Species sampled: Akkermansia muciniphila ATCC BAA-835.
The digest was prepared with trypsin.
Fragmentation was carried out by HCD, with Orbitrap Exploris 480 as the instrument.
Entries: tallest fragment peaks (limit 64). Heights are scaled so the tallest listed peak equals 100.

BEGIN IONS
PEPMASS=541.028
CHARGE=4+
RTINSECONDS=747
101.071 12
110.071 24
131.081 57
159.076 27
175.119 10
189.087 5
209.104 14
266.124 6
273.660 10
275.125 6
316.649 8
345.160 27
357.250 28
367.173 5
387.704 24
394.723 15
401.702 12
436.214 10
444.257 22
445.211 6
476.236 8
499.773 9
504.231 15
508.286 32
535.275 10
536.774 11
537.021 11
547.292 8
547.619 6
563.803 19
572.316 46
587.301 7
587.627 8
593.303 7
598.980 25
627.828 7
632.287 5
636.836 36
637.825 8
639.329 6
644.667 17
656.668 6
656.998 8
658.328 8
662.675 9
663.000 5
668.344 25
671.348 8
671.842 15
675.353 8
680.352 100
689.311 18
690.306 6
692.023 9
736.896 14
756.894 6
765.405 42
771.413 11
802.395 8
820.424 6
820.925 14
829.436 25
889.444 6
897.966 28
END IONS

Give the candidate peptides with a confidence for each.
SAAHHQGLSEQQVLENRTR
Match probability: 0.99
Other candidates: none close

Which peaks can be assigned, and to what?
{"immonium Q": 101.071, "immonium H": 110.071, "a2": 131.081, "b2": 159.076, "y1": 175.119, "int(AH)": 209.104, "int(HQ)": 266.124, "y4++": 273.660, "int(HH)": 275.125, "b6++": 316.649, "b7++": 345.160, "b4": 367.173, "y6++": 394.723, "b8++": 401.702, "b9-H2O++": 436.214, "y7++": 444.257, "a5": 476.236, "y8-NH3++": 499.773, "b5": 504.231, "y8++": 508.286, "parent-NH3++++": 536.774, "parent-NH3++++ isotope": 537.021, "y9-NH3++": 563.803, "y9++": 572.316, "y15+++": 598.980, "y10-H2O++": 627.828, "b6": 632.287, "y10++": 636.836, "y16+++": 644.667, "y5-NH3": 658.328, "b18+++": 663.000, "y17+++": 668.344, "y11-H2O++": 671.348, "y11-NH3++": 671.842, "y5": 675.353, "y11++": 680.352, "b7": 689.311, "y18+++": 692.023, "y12++": 736.896, "y13-NH3++": 756.894, "y13++": 765.405, "y6-NH3": 771.413, "b8": 802.395, "y14-H2O++": 820.424, "y14-NH3++": 820.925, "y14++": 829.436, "y15++": 897.966}

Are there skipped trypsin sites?
The peptide has 1, after R17.